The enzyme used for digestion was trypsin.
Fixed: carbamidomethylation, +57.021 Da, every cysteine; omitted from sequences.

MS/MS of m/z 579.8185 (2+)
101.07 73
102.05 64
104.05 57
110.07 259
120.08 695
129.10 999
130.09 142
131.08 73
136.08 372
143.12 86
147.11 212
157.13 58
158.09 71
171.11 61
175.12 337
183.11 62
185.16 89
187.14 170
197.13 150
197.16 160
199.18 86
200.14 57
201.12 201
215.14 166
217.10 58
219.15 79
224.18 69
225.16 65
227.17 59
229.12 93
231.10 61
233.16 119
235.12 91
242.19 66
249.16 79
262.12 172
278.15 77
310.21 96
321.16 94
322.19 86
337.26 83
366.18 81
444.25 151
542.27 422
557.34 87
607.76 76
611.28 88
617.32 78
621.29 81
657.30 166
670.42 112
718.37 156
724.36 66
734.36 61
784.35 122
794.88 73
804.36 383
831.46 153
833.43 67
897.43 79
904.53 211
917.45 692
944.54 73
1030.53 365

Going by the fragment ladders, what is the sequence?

The 2+ precursor ion, m/z 579.8185, has neutral mass 1157.622 Da.

In the y series, reading runs from the C-terminus and begins at water plus a proton (19.018):
y1 175.12: +156.10 = R
y 542.27: +367.15 = a gap (residues unknown)
y 657.30: +115.03 = D
y 804.36: +147.06 = F
y 917.45: +113.09 = L/I
y 1030.53: +113.08 = L/I
End of the y ladder to MH+: 128.10 = K

So far the sequence reads KLLFD(367.15 Da)R, with masses in place of the unread parts. L is written for L/I.

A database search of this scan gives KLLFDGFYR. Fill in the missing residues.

- GFY: calculated 367.153, observed 367.15
The whole peptide comes to 1157.623 Da, against 1157.622 measured.

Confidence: firm, 99%
Assignments:
y1 175.12
y4 542.27
y5 657.30
y6 804.36
y7 917.45
y8 1030.53
b2 242.19
y1-NH3 158.09
y2-NH3 321.16
b2-H2O 224.18
b2-NH3 225.16
b3-H2O 337.26
immonium F 120.08
immonium Y 136.08